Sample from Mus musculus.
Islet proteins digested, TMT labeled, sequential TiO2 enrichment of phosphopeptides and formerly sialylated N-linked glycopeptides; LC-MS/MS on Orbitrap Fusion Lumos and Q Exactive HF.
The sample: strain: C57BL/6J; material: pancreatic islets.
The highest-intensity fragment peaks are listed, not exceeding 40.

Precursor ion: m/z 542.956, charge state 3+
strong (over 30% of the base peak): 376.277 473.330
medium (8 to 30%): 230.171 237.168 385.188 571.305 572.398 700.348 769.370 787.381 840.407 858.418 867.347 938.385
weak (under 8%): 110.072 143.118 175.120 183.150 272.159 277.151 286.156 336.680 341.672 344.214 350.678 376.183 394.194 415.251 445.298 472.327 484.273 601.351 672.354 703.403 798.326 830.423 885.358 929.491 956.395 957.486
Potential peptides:
1) (+229.16)-NAS(+79.97)SESAVVPK(+229.16) (80%)
2) (+229.16)-NASS(+79.97)ESAVVPK(+229.16) (20%)
These differ only in where the modification sits.
Peak identities, assuming the first:
230.171	cleaved tag
237.168	y2^2+
344.214	b1
376.277	y1
415.251	b2
473.330	y2
484.273	b3-H3PO4
571.305	b4-H3PO4
572.398	y3
700.348	b5-H3PO4
787.381	b6-H3PO4
798.326	b5
858.418	b7-H3PO4
867.347	b6-H2O
885.358	b6
938.385	b7-H2O
956.395	b7
957.486	b8-H3PO4